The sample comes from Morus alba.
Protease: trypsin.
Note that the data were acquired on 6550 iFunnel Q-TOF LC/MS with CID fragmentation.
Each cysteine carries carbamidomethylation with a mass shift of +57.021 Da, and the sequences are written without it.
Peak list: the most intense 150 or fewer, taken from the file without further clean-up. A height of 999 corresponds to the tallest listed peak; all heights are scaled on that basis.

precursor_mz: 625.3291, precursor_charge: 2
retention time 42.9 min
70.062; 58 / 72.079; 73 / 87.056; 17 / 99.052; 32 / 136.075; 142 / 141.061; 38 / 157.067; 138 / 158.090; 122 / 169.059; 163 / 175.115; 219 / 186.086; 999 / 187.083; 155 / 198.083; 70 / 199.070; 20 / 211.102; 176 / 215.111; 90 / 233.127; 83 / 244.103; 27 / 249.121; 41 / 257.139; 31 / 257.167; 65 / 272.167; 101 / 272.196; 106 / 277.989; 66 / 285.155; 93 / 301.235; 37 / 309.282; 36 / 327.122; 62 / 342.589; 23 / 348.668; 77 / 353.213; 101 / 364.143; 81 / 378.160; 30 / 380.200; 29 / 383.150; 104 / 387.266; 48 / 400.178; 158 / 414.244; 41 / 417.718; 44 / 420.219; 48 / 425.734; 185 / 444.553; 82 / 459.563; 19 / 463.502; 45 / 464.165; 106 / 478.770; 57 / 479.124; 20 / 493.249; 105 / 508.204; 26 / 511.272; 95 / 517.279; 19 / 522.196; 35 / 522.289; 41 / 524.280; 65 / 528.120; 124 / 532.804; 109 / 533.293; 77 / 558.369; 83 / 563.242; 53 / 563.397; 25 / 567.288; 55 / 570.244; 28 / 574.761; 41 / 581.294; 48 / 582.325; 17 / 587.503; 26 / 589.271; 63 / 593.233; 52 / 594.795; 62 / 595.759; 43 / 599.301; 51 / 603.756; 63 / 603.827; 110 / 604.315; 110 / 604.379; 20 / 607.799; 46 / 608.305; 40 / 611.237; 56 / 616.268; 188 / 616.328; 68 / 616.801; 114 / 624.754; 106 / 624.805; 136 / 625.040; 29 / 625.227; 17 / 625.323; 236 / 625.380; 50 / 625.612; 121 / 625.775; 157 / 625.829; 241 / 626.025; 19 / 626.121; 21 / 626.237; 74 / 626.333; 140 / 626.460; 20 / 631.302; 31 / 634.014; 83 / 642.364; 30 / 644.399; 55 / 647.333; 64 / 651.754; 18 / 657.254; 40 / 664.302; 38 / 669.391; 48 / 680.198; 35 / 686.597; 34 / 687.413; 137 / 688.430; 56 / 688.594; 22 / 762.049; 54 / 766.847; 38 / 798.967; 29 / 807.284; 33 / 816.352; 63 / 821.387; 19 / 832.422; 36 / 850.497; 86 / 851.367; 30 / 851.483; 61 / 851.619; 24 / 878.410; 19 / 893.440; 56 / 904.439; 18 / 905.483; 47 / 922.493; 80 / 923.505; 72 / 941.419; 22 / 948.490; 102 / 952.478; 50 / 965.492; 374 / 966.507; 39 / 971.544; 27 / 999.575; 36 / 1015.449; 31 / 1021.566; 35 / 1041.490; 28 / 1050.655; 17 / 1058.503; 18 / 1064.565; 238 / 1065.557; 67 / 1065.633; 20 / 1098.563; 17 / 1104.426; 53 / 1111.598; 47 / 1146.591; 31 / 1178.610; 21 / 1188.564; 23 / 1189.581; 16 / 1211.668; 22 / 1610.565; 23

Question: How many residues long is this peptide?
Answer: It has 10 residues.

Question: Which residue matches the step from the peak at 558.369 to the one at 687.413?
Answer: They sit 129.044 apart, and that matches glutamate (E) (residue mass 129.043).

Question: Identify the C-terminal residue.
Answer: R, that is, arginine.

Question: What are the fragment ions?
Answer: 175.115 [y1] | 387.266 [y3] | 558.369 [y4] | 687.413 [y5] | 425.734 [y6 2+] | 965.492 [y7] | 1064.565 [y8] | 1178.610 [y9] | 186.086 [b2] | 285.155 [b3] | 400.178 [b4] | 563.242 [b5] | 669.391 [y5-H2O] | 948.490 [y7-NH3] | 524.280 [y8-NH3 2+] | 581.294 [y9-NH3 2+] | 169.059 [b2-NH3] | 383.150 [b4-NH3] | 1058.503 [b9-NH3] | 158.090 [a2] | 616.328 [p-H2O 2+] | 616.801 [p-NH3 2+] | 625.323 [p 2+] | 378.160 [int VDY] | 72.079 [immonium V] | 136.075 [immonium Y]

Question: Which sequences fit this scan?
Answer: ANVDYEK[Carbamyl]IVR, 90%

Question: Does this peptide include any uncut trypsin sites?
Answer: No site was missed.